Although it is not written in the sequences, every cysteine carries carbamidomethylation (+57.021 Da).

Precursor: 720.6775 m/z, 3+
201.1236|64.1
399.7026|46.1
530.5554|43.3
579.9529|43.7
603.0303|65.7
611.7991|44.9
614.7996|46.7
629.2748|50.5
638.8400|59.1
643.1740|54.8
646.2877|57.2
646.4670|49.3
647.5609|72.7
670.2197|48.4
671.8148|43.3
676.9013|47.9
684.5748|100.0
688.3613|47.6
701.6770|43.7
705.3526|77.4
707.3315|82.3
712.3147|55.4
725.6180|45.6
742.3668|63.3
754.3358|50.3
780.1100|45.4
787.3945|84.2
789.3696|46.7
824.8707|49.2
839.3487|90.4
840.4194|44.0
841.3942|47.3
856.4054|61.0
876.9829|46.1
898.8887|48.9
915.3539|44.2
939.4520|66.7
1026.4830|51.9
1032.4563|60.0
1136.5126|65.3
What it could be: {"QTSR(+10.01)QM(+15.99)SLCGTPEK(+8.01)SSYR(+10.01)": "about even"}
What each peak is:
787.3945: y6

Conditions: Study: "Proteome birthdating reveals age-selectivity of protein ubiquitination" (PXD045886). This sample is of Homo sapiens origin. Proteins were proteolysed with trypsin. Instrument = Orbitrap Fusion Lumos; fragmentation = HCD.